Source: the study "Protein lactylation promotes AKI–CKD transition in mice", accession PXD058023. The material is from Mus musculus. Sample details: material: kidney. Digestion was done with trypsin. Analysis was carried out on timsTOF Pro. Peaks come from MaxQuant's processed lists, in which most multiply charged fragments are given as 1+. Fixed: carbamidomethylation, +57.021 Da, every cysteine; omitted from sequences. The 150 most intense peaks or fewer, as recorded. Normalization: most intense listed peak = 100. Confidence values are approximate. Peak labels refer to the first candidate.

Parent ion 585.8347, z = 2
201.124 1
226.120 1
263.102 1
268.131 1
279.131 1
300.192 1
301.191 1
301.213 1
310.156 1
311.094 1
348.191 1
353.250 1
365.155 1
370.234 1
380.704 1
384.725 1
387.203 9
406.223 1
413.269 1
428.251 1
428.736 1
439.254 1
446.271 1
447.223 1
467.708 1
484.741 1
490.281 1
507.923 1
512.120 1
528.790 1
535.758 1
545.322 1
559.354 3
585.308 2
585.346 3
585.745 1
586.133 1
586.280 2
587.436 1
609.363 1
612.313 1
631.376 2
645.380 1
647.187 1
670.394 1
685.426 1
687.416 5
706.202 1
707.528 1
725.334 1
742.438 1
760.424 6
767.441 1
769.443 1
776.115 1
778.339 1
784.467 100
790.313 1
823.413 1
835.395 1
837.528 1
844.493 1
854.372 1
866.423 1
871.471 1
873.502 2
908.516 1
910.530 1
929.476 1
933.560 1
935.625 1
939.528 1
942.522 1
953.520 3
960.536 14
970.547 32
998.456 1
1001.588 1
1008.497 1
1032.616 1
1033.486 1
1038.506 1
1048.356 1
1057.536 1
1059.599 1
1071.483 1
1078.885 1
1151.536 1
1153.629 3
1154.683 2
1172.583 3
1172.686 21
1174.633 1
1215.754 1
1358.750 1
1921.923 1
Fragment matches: 446.271 y3, 559.354 y4, 687.416 y5, 784.467 y6, 970.547 y7, 201.124 b2, 387.203 b3, 612.313 b5, 939.528 b7, 670.394 y5-NH3, 767.441 y6-NH3, 953.520 y7-NH3, 226.120 int(PQ)
Shortlist: {"SLWPQIK(+86.04)GR": "90%"}
Formula: C54H87N15O14
Calculated monoisotopic mass: 1169.6557 Da
Precursor error: -0.7 ppm
Bond coverage: 6 of 8
From protein: Delta-1-pyrroline-5-carboxylate dehydrogenase, mitochondrial (Aldh4a1, Q8CHT0)
Location: 358-366
Taxon: Mus musculus
Neutral mass: 1169.655 Da
Stretches of unproven order: S1-L2, G8-R9